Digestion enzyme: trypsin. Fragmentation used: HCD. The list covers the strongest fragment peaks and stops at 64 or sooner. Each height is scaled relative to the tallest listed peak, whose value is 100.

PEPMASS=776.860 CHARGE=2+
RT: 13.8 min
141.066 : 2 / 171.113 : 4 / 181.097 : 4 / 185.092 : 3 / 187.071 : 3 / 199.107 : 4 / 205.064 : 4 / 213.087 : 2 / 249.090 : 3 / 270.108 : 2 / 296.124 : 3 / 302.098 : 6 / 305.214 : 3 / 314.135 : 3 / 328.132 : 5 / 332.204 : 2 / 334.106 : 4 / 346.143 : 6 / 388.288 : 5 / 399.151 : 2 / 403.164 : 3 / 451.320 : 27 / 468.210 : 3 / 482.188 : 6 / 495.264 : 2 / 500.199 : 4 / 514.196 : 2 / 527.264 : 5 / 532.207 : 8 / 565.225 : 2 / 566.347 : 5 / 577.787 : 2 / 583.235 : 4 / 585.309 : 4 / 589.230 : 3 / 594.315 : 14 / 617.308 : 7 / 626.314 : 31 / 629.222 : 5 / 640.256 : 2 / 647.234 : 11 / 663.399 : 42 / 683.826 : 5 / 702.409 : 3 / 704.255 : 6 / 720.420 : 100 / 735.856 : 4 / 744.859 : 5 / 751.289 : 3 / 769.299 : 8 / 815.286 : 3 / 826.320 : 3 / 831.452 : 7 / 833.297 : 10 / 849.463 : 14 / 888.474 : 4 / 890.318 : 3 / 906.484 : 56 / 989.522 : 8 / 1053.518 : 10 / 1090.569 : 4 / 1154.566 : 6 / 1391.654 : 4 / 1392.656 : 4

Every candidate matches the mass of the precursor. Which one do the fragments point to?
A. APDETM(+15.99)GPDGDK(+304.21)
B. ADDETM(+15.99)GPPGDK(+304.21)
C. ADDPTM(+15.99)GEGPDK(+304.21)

C, namely ADDPTM(+15.99)GEGPDK(+304.21).

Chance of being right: 99%
Ions assigned: 171.113 internal-PT-CO, 181.097 internal-PT-H2O, 185.092 internal-DP-CO, 187.071 b(2), 199.107 internal-PT, 205.064 internal-M(+15.99)G, 213.087 internal-DP, 249.090 internal-TM(+15.99), 270.108 internal-GPD, 296.124 internal-DPT-H2O, 302.098 b(3), 305.214 whole tag, 314.135 internal-DPT, 328.132 internal-PTM(+15.99)-H2O, 334.106 internal-M(+15.99)GE, 346.143 internal-PTM(+15.99), 399.151 b(4), 403.164 internal-PTM(+15.99)G, 451.320 y(1), 482.188 b(5)-H2O, 495.264 y(7)-CH4SO++, 500.199 b(5), 527.264 y(7)++, 532.207 internal-PTM(+15.99)GE, 566.347 y(2), 577.787 y(8)++, 583.235 b(6)-CH4SO, 589.230 internal-PTM(+15.99)GEG, 594.315 y(9)-CH4SO++, 617.308 y(9)-H2O++, 626.314 y(9)++, 629.222 b(6)-H2O, 640.256 b(7)-CH4SO, 647.234 b(6), 663.399 y(3), 683.826 y(10)++, 702.409 y(4)-H2O, 704.255 b(7), 720.420 y(4), 744.859 precursor-CH4SO++, 769.299 b(8)-CH4SO, 815.286 b(8)-H2O, 826.320 b(9)-CH4SO, 831.452 y(5)-H2O, 833.297 b(8), 849.463 y(5), 888.474 y(6)-H2O, 890.318 b(9), 906.484 y(6), 989.522 y(7)-CH4SO, 1053.518 y(7), 1090.569 y(8)-CH4SO, 1154.566 y(8)